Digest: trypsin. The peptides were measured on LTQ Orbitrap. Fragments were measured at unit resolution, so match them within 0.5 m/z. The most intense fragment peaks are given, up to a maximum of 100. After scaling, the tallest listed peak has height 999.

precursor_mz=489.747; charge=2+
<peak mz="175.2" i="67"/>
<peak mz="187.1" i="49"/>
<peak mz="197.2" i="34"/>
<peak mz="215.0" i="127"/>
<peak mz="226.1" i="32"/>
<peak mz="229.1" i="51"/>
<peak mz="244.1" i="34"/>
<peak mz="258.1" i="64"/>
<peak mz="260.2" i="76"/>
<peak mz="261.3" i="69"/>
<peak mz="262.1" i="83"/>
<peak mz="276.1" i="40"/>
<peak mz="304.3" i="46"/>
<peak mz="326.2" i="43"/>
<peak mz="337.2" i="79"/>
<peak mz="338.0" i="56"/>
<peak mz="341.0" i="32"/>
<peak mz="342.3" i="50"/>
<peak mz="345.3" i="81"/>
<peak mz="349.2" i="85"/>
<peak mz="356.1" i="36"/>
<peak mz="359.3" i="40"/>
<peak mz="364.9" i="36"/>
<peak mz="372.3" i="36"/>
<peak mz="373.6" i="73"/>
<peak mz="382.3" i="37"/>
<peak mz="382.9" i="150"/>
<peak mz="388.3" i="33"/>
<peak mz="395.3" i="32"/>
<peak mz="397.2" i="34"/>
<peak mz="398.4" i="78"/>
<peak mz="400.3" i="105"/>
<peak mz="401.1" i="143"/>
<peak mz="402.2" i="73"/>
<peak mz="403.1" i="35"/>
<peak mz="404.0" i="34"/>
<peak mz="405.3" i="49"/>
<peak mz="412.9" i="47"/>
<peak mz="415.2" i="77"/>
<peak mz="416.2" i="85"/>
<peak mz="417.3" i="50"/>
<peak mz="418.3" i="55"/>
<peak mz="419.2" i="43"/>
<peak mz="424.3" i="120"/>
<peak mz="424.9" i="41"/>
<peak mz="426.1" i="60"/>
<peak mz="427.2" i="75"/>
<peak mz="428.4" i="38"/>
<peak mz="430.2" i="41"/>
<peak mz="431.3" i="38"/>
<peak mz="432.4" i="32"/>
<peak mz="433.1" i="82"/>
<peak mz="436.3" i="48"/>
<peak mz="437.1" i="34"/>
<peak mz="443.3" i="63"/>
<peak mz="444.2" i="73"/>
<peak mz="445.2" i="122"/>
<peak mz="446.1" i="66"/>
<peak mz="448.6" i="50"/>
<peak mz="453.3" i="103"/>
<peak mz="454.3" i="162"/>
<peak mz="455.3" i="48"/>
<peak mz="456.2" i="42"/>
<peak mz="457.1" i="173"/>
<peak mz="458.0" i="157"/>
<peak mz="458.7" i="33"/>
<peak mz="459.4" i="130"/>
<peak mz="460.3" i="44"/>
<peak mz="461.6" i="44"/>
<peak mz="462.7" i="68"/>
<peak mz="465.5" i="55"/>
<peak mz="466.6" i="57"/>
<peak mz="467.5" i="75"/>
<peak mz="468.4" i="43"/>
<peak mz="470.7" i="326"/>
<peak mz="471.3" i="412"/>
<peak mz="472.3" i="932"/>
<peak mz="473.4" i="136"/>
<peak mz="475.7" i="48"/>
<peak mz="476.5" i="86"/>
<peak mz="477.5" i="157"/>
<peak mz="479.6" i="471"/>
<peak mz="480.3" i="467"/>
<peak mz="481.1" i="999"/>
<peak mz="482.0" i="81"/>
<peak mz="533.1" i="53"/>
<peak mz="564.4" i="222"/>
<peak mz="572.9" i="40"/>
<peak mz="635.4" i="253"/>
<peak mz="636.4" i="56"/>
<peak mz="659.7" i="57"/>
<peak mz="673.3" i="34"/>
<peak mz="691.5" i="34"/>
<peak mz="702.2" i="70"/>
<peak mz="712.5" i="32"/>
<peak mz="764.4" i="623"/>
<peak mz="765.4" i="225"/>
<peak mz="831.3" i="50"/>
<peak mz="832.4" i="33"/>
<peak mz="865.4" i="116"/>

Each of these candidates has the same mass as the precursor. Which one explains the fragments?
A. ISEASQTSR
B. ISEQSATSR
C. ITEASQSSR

C
Matched b and y ions: 5 for A, 6 for B and 12 for C.

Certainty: 0.99
Peak identities: 175.2 (y1), 197.2 (b2-H2O), 215.0 (b2), 262.1 (y2), 326.2 (b3-H2O), 349.2 (y3), 382.9 (y7++), 397.2 (b4-H2O), 415.2 (b4), 477.5 (y4), 481.1 (precursor-H2O++), 564.4 (y5), 635.4 (y6), 636.4 (y6 isotope), 764.4 (y7), 765.4 (y7 isotope), 865.4 (y8)